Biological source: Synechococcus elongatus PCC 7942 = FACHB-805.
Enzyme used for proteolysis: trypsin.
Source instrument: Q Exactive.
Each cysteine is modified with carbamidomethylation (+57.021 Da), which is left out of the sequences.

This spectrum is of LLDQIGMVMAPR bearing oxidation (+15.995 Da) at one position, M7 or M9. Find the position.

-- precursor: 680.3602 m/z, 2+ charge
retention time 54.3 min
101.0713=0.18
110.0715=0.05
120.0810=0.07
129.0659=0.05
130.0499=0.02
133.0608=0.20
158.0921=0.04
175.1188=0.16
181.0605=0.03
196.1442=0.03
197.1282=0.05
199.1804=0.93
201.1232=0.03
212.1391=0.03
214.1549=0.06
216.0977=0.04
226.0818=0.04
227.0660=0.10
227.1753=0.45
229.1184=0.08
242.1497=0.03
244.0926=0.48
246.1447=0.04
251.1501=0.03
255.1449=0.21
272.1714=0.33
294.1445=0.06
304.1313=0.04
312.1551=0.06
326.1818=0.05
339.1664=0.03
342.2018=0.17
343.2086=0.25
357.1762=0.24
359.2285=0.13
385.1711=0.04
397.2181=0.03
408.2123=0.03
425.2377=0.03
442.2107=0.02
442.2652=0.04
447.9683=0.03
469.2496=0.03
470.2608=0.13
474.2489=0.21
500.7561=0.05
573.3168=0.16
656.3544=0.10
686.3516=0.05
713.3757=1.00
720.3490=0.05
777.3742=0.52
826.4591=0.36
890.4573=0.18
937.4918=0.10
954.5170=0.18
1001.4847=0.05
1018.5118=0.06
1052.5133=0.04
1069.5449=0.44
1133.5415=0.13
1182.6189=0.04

On the basis of y4+ at 474.2489 and y5+ at 573.3168, the site that fits is M7, not M9. Assigned site M7: LLDQIGM[Oxidation]VMAPR.

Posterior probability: 0.99
Matched peaks:
- 101.0713: imm. Q
- 158.0921: y1-NH3+
- 175.1188: y1+
- 199.1804: a2+
- 201.1232: int. LD-CO
- 214.1549: int. QI-CO
- 216.0977: int. DQ-CO
- 227.1753: b2+
- 229.1184: int. LD
- 242.1497: int. QI
- 244.0926: int. DQ
- 255.1449: y2-NH3+
- 272.1714: y2+
- 304.1313: int. GM[Oxidation]V
- 326.1818: y3-NH3+
- 342.2018: b3+
- 343.2086: y3+
- 357.1762: int. LDQ
- 442.2652: a4+
- 470.2608: b4+
- 474.2489: y4+
- 573.3168: y5+
- 656.3544: y6-CH4SO+
- 713.3757: y7-CH4SO+
- 720.3490: y6+
- 777.3742: y7+
- 826.4591: y8-CH4SO+
- 890.4573: y8+
- 954.5170: y9-CH4SO+
- 1001.4847: y9-NH3+
- 1018.5118: y9+
- 1069.5449: y10-CH4SO+
- 1133.5415: y10+